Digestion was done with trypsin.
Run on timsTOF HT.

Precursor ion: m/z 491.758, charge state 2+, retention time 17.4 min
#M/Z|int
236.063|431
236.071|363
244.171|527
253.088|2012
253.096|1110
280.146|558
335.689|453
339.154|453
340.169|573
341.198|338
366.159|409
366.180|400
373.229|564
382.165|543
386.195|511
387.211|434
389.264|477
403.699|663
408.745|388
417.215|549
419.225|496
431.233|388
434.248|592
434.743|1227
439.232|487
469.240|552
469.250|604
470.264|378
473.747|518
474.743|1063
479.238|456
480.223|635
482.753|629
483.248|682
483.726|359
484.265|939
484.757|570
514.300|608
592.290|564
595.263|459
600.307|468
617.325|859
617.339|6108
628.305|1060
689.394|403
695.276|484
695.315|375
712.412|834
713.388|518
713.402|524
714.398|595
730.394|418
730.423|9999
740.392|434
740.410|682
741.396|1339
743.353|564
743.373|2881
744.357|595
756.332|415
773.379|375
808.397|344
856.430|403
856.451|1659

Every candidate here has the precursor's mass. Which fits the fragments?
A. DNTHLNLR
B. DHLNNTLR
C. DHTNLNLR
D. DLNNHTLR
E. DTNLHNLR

Best fit: B
Count the b and y ions that match: 3 for A, 8 for B, 5 for C, 3 for D and 3 for E.

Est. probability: 99%
Peak labels: b2 253.096 | b6-18(2+) 339.154 | b3 366.180 | y7(2+) 434.248 | int(HLNN) 479.238 | b4 480.223 | precursor-18(2+) 482.753 | precursor-17(2+) 483.248 | y5-17 600.307 | y5 617.339 | b6 695.315 | y6-18 712.412 | y6-17 713.388 | y6 730.423 | b7 808.397